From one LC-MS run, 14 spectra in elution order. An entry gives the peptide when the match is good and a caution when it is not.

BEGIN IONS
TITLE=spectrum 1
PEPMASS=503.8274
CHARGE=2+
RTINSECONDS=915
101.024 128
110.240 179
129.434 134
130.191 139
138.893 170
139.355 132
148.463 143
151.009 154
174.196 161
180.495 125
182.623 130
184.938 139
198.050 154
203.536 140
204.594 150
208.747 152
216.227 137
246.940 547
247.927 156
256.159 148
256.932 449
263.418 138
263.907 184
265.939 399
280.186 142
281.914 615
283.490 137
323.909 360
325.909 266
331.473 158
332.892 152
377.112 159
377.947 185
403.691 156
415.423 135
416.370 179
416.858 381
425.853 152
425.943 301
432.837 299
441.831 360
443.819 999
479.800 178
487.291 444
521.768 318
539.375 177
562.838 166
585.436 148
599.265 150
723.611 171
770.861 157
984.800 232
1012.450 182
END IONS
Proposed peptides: no peptide assigned

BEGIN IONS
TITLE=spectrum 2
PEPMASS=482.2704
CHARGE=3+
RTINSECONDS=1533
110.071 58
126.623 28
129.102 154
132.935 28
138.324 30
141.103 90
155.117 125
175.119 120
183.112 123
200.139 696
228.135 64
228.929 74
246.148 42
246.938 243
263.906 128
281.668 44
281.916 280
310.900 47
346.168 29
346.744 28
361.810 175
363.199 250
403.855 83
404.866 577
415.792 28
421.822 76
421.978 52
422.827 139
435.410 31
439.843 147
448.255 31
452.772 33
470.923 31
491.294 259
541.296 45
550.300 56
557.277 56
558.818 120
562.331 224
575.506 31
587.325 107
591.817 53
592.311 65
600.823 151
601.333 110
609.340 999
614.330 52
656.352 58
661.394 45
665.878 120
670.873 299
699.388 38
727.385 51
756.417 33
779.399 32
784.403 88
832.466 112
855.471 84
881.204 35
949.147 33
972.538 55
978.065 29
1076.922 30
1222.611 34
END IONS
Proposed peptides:
  NITQRGNVAKTSR [very high]
Residues whose order the peaks leave open: Q4-R5, G6-N7, T11-S12
What each peak is: 175.119 -> y1; 363.199 -> y3; 491.294 -> y4; 246.148 -> y4(2+); 562.331 -> y5; 281.668 -> y5(2+); 661.394 -> y6; 832.466 -> y8; 558.818 -> y10(2+); 609.340 -> y11(2+); 665.878 -> y12(2+); 228.135 -> b2; 784.403 -> b7; 346.168 -> y3-NH3; 550.300 -> y10-NH3(2+); 600.823 -> y11-NH3(2+); 200.139 -> a2; 756.417 -> a7

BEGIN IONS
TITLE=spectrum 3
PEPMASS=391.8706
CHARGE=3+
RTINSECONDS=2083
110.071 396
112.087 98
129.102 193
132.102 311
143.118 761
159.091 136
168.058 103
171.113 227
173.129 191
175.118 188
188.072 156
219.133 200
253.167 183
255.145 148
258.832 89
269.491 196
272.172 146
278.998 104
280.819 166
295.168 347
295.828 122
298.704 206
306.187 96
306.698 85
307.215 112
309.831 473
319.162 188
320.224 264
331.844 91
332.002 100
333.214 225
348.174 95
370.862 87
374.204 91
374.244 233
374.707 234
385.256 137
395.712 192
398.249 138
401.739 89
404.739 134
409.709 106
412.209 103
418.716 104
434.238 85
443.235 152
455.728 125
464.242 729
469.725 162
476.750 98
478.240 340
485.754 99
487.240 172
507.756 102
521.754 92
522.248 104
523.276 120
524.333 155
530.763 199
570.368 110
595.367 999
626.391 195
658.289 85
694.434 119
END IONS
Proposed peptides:
  LRMCRAHSSL [moderate]
What each peak is: 132.102 -> y1; 219.133 -> y2; 530.763 -> y9(2+); 478.240 -> b8(2+); 521.754 -> b9(2+); 522.248 -> y9-NH3(2+); 253.167 -> b2-NH3; 469.725 -> b8-NH3(2+); 110.071 -> immonium H; 112.087 -> immonium R-NH3

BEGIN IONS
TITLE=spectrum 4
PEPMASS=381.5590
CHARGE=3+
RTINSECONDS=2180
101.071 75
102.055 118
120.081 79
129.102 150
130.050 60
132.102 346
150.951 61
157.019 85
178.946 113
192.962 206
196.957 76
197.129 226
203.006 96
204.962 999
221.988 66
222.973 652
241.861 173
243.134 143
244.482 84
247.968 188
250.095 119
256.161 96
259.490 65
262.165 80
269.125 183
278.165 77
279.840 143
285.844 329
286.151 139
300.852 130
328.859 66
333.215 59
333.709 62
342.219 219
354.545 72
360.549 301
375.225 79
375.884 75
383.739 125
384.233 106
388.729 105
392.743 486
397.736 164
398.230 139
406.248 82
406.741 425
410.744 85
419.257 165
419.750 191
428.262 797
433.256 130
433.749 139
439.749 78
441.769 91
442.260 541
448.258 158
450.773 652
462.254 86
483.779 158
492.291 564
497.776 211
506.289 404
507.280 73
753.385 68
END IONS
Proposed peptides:
  ELRKRQAEL [high]
Residues whose order the peaks leave open: E1-L2, R3-R5
What each peak is: 132.102 -> y1; 450.773 -> y7(2+); 300.852 -> y7(3+); 243.134 -> b2; 342.219 -> b5(2+); 406.248 -> b6(2+); 441.769 -> b7(2+); 506.289 -> b8(2+); 442.260 -> y7-NH3(2+); 333.215 -> b5-H2O(2+); 333.709 -> b5-NH3(2+); 397.736 -> b6-NH3(2+); 433.256 -> b7-NH3(2+); 497.776 -> b8-NH3(2+); 102.055 -> a1; 375.884 -> precursor-NH3(3+); 101.071 -> immonium Q

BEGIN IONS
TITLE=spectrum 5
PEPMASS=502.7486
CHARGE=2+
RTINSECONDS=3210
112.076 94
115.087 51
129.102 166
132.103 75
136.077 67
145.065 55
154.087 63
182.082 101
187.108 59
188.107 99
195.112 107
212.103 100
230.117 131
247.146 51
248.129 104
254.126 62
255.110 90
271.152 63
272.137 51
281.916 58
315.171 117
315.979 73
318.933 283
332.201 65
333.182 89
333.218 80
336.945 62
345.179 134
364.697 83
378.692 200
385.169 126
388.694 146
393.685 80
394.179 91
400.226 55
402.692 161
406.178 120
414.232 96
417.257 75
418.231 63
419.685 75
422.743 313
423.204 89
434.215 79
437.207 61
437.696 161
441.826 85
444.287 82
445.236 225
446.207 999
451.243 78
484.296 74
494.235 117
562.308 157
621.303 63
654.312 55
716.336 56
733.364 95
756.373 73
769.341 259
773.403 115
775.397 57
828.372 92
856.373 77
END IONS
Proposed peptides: no confident match

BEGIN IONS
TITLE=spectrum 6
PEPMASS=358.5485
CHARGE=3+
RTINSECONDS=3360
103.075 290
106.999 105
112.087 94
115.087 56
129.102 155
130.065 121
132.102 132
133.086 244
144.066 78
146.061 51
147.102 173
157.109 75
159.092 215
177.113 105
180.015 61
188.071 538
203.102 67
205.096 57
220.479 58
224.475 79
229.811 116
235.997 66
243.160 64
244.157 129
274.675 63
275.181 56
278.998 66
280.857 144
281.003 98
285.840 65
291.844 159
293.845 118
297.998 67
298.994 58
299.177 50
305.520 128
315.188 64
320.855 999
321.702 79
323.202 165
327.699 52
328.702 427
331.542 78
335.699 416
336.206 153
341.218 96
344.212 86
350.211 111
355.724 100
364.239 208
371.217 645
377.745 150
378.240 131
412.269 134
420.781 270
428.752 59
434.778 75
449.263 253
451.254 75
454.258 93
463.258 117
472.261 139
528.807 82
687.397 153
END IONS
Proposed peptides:
  RRFARAPSL [very low]
What each peak is: 132.102 -> y1; 157.109 -> b2(2+); 344.212 -> b5(2+); 335.699 -> b5-NH3(2+); 371.217 -> b6-NH3(2+); 463.258 -> b8-NH3(2+); 112.087 -> immonium R-NH3

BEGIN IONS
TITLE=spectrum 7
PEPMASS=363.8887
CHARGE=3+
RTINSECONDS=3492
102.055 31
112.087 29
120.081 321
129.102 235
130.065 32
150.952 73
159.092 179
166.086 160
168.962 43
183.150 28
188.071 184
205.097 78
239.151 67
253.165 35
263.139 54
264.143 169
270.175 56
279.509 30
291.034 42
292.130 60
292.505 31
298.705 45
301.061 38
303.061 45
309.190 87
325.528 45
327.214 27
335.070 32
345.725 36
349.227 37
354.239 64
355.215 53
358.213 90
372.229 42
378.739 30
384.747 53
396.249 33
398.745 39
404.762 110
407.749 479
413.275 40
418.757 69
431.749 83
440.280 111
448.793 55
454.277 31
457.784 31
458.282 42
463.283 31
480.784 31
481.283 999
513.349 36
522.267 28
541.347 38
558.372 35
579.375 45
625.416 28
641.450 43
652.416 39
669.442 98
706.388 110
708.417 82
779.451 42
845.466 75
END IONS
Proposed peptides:
  KVRALREAF [very high]
Residues whose order the peaks leave open: A4-L5, R6-A8
What each peak is: 166.086 -> y1; 522.267 -> y4; 706.388 -> y6; 431.749 -> y7(2+); 481.283 -> y8(2+); 845.466 -> y7-NH3; 354.239 -> b6-NH3(2+); 418.757 -> b7-NH3(2+); 454.277 -> b8-NH3(2+); 358.213 -> precursor-NH3(3+); 327.214 -> int. VRA; 102.055 -> immonium E; 112.087 -> immonium R-NH3; 120.081 -> immonium F

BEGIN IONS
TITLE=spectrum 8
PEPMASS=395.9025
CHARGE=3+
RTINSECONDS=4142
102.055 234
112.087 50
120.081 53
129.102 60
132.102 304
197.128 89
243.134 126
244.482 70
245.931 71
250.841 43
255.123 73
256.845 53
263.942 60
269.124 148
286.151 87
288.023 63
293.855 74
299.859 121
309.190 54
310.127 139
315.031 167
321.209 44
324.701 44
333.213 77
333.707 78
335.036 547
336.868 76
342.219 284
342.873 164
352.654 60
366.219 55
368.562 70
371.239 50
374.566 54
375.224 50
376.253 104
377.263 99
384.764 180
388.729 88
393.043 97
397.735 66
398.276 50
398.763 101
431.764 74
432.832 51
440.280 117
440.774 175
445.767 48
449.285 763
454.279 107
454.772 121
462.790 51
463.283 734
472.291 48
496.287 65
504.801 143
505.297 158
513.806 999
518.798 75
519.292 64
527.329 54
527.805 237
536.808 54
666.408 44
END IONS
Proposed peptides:
  ERIKRLEEL [high]
Residues whose order the peaks leave open: E1-R2, I3-K4
What each peak is: 132.102 -> y1; 286.151 -> b2; 527.329 -> b4; 342.219 -> b5(2+); 398.763 -> b6(2+); 463.283 -> b7(2+); 527.805 -> b8(2+); 243.134 -> y2-H2O; 269.124 -> b2-NH3; 666.408 -> b5-NH3; 333.213 -> b5-H2O(2+); 333.707 -> b5-NH3(2+); 454.279 -> b7-H2O(2+); 454.772 -> b7-NH3(2+); 518.798 -> b8-H2O(2+); 519.292 -> b8-NH3(2+); 102.055 -> a1; 371.239 -> a3; 112.087 -> immonium R-NH3

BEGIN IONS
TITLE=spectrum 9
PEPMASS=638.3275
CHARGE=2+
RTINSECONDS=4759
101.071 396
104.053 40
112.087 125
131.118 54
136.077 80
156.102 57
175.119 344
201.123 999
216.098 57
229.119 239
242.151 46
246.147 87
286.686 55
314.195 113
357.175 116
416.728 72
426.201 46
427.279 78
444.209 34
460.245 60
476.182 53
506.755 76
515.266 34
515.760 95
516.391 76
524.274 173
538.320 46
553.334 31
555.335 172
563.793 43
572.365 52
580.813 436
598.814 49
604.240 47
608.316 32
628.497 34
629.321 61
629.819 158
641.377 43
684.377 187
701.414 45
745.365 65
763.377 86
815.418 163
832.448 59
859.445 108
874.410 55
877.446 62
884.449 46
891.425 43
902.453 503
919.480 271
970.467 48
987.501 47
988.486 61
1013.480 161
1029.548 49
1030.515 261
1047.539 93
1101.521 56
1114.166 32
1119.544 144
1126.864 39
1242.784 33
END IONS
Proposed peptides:
  DLQSMEQIRR [very high]
Residues whose order the peaks leave open: Q7-R9
What each peak is: 175.119 -> y1; 572.365 -> y4; 701.414 -> y5; 832.448 -> y6; 416.728 -> y6(2+); 919.480 -> y7; 460.245 -> y7(2+); 1047.539 -> y8; 524.274 -> y8(2+); 580.813 -> y9(2+); 229.119 -> b2; 357.175 -> b3; 444.209 -> b4; 314.195 -> y2-NH3; 427.279 -> y3-NH3; 555.335 -> y4-NH3; 684.377 -> y5-NH3; 815.418 -> y6-NH3; 902.453 -> y7-NH3; 1030.515 -> y8-NH3; 515.266 -> y8-H2O(2+); 515.760 -> y8-NH3(2+); 426.201 -> b4-H2O; 201.123 -> a2; 629.321 -> precursor-H2O(2+); 629.819 -> precursor-NH3(2+); 216.098 -> int. QS; 242.151 -> int. LQ; 476.182 -> int. QSME; 101.071 -> immonium Q; 104.053 -> immonium M; 112.087 -> immonium R-NH3

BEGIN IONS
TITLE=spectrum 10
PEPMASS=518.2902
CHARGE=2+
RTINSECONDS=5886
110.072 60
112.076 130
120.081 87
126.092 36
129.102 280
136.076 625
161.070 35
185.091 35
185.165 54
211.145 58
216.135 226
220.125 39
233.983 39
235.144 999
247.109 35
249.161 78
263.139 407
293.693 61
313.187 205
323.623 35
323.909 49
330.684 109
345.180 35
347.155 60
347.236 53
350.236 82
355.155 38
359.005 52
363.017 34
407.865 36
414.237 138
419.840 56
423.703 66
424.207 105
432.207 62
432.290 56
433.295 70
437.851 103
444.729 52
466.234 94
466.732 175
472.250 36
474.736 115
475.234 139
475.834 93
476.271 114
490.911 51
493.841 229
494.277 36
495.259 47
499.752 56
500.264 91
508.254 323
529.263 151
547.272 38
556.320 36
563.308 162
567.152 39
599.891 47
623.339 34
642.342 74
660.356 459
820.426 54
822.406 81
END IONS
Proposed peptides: not identified

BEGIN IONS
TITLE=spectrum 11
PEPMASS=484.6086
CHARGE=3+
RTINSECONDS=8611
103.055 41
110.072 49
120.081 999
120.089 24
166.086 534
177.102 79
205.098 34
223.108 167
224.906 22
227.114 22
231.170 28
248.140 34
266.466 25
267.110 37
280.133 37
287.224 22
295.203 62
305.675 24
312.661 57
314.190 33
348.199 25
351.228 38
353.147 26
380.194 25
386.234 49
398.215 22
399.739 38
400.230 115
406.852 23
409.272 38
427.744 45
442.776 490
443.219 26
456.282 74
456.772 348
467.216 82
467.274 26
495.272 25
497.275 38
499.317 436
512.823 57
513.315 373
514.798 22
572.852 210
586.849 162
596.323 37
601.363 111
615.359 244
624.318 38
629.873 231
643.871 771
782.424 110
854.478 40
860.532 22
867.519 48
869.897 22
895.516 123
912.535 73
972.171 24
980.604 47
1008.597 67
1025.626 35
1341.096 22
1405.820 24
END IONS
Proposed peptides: no peptide assigned

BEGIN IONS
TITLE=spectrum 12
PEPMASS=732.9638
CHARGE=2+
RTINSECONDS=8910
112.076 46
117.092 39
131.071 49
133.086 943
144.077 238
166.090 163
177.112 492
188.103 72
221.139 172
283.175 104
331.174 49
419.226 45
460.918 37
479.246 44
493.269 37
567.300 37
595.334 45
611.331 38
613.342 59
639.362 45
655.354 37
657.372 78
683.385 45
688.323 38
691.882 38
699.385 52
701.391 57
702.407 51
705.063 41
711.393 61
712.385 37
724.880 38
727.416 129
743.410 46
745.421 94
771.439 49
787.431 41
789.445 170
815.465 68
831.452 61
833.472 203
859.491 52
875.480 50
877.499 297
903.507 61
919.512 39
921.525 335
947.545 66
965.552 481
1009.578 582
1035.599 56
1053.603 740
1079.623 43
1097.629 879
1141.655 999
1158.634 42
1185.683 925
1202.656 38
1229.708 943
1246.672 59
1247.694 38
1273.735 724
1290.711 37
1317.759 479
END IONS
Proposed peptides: no confident match

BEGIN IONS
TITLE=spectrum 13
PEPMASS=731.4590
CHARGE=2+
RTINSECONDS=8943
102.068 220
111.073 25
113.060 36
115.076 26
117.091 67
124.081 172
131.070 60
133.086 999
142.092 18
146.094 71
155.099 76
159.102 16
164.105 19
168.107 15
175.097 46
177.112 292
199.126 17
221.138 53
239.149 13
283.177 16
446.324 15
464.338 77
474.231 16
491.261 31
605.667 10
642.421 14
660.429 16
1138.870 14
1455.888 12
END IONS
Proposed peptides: no peptide assigned

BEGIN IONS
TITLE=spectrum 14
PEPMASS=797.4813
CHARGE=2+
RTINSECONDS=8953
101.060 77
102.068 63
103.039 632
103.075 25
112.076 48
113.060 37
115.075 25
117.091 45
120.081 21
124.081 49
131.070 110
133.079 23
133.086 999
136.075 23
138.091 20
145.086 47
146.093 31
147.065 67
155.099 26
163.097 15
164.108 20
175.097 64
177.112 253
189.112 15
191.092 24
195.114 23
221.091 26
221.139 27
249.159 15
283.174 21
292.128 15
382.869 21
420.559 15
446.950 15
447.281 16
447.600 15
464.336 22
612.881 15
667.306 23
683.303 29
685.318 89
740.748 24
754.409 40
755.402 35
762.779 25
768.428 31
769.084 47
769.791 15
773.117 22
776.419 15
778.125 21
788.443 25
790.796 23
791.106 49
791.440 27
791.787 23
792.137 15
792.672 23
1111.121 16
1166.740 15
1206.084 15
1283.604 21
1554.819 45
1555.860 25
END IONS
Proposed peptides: no peptide assigned

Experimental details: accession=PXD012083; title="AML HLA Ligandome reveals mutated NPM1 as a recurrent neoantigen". Sample source (organism): Homo sapiens. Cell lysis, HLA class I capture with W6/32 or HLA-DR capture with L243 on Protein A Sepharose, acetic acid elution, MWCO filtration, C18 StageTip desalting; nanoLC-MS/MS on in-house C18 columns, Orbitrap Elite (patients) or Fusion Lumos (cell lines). Experimental condition: material: peripheral blood mononuclear cells; clinical group: acute myeloid leukemia; extract: HLA-bound peptides (immunoprecipitation). The spectra come from peptides that were not subjected to protease digestion. The spectra were recorded with HCD fragmentation.